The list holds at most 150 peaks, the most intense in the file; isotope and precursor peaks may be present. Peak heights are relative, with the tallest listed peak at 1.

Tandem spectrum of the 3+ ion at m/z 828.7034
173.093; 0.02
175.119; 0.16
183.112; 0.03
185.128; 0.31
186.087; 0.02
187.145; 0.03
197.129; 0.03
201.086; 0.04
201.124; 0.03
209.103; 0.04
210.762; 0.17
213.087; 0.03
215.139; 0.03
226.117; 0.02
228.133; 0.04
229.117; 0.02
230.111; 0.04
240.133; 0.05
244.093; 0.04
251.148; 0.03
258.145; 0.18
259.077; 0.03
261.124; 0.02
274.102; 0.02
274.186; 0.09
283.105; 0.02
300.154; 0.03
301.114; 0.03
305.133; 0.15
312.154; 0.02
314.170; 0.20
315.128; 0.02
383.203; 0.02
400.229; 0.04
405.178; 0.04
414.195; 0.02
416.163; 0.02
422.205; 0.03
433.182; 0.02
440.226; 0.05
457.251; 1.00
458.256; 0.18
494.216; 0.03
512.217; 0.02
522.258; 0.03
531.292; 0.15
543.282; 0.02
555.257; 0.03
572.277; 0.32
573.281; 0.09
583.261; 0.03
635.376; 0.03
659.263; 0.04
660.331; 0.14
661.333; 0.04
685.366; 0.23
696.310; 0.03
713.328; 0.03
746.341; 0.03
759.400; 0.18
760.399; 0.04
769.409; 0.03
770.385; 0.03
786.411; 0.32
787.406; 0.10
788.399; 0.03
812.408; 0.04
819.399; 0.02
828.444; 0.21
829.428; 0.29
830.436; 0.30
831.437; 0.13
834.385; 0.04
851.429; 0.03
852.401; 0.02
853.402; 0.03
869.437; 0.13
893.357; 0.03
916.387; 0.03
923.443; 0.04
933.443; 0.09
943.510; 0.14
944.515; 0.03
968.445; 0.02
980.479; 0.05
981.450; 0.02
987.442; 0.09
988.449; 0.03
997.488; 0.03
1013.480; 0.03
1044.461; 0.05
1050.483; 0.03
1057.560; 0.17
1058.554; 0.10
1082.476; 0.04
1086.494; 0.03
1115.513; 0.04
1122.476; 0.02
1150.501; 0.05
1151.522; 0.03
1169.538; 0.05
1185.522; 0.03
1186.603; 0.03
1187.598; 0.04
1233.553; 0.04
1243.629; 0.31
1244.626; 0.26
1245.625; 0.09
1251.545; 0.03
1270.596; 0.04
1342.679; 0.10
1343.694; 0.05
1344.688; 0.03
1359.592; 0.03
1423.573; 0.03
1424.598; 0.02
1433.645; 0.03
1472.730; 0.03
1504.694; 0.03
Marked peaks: 175.119 = y1+, 400.229 = y3+, 457.251 = y4+, 572.277 = y5+, 685.366 = y6+, 786.411 = y7+, 933.443 = y8+, 1233.553 = y11+, 258.145 = b3+, 405.178 = b4+, 916.387 = b8+, 987.442 = b9+, 494.216 = b9++, 1150.501 = b10+, 1251.545 = b11+, 383.203 = y3-NH3+, 440.226 = y4-NH3+, 555.257 = y5-NH3+, 869.437 = y8-CH4SO+, 1169.538 = y11-CH4SO+, 1270.596 = y12-CH4SO+, 1433.645 = y13-CH4SO+, 1504.694 = y14-CH4SO+, 240.133 = b3-H2O+, 852.401 = b8-CH4SO+, 923.443 = b9-CH4SO+, 1086.494 = b10-CH4SO+, 1359.592 = b13-CH4SO+, 187.145 = internal TI-CO, 197.129 = internal TI-H2O, 201.124 = internal LD-CO, 209.103 = internal HA, 215.139 = internal TI, 226.117 = internal PQ, 229.117 = internal LD, 244.093 = internal DQ, 251.148 = internal IH, 261.124 = internal IM(ox), 274.102 = internal TGD, 301.114 = internal GDQ, 458.256 = y4+ isotope, 573.281 = y5+ isotope, 787.406 = y7+ isotope, 788.399 = y7+ 2nd isotope, 988.449 = b9+ isotope, 1151.522 = b10+ isotope
Candidate: SGIM(ox)C(cam)TIHAYTGDQM(ox)TLDGPQR
ID confidence: 99%
PTMs: oxidation on M4, carbamidomethylation on C5 and oxidation on M15 | Formula: C101H162N30O37S3 | Explained intensity: 44% | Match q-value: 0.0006 | Order not shown by the fragments: S1-I3, C5-H8, G12-Q14, P20-Q21

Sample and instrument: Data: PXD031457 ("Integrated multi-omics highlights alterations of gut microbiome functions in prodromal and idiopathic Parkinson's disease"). Experimental condition: organism: human gut metagenome; material: feces. Protease: trypsin. Measurements were performed with Q Exactive HF as the instrument.